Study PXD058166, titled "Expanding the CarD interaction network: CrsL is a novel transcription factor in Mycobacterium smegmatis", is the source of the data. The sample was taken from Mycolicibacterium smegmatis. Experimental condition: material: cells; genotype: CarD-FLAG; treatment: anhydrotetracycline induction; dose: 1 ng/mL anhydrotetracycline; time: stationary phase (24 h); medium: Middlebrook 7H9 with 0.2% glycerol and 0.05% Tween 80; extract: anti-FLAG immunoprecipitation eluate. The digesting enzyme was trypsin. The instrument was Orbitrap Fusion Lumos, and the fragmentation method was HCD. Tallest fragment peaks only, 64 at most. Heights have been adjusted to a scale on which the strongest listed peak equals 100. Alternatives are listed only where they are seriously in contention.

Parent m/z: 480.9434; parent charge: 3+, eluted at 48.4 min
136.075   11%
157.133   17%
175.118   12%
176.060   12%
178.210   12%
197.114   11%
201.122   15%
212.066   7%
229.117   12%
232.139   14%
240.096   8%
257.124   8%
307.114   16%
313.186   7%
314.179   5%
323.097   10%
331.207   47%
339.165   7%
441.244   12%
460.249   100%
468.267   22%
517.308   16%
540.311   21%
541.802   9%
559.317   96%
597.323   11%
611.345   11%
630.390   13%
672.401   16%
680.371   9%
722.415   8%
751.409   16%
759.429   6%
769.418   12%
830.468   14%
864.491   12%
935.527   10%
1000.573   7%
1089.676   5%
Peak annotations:
* 157.133 = a2
* 175.118 = y1
* 201.122 = int. SL
* 229.117 = int. VE
* 232.139 = y2
* 257.124 = int. QQ
* 313.186 = b3
* 314.179 = y3-NH3
* 331.207 = y3
* 441.244 = b4
* 460.249 = y4
* 540.311 = b5
* 559.317 = y5
* 611.345 = b6
* 672.401 = y6
* 751.409 = b8-H2O
* 759.429 = y7
* 769.418 = b8
* 830.468 = y8
* 864.491 = b9-H2O
* 1000.573 = y10
Possible sequences:
  ALQQVAASLVEVGR	confident
Intensity explained: 70%; Bonds covered: 11 of 13; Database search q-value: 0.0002; Neutral mass: 1439.808 Da; Order not shown by the fragments: A1-Q3